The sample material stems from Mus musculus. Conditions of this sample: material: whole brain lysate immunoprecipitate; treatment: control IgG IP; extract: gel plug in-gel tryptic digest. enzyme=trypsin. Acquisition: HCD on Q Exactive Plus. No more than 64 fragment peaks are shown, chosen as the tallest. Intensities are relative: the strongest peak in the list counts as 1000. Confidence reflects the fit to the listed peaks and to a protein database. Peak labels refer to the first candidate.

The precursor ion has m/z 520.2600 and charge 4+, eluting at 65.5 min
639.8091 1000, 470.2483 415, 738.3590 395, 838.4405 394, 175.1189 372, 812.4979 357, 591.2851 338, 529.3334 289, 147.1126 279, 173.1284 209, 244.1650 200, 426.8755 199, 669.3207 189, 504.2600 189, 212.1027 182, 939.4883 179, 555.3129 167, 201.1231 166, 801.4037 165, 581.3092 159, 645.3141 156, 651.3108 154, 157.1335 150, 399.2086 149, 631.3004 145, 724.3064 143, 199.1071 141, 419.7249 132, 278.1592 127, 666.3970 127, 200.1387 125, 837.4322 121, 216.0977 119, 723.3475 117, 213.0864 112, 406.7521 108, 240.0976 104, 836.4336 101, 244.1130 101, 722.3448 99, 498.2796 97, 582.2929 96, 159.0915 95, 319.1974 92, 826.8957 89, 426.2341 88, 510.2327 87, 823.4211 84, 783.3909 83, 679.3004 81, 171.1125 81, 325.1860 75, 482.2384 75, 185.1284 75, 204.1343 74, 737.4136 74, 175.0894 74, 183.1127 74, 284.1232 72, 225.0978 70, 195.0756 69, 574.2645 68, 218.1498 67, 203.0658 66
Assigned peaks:
y10++	639.81
y1	175.12
y9++	591.29
y10+++	426.88
b7-H2O	669.32
y8++	504.26
y4	555.31
y10-NH3++	631.30
internal PC(pam)SHLD	724.31
b2	199.11
y4++	278.16
b6-H2O	582.29
y14++	826.90
b4	426.23
y13++	783.39
a2	171.11
internal PNL	325.19
Assignment: TPNLSSSLPC(pam)SHLDSHRR
How sure: 40%
Alternative assignments: other (60%)